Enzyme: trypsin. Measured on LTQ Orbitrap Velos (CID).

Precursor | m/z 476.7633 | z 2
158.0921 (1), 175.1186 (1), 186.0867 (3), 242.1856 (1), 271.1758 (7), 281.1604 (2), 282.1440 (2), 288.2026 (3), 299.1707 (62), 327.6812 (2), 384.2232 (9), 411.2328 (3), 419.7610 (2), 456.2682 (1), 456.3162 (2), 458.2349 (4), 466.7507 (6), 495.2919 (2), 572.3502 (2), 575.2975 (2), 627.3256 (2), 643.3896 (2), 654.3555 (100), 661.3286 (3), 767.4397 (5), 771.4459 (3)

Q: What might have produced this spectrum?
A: NALPVPEGR
Match confidence: 98%
Lower-ranked matches: -

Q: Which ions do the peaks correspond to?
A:
654.3555: y6
299.1707: b3
384.2232: y7 2+
271.1758: a3
767.4397: y7
458.2349: y4
186.0867: b2
411.2328: y8-NH3 2+
327.6812: y6 2+
495.2919: b5
281.1604: b3-H2O
282.1440: b3-NH3
158.0921: a2
175.1186: y1

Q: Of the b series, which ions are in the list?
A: b2, b3 and b5.

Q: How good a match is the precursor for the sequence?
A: Calculated m/z 476.7642 implies an error of -1.8 ppm.

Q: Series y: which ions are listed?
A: y1, y4, y6 and y7.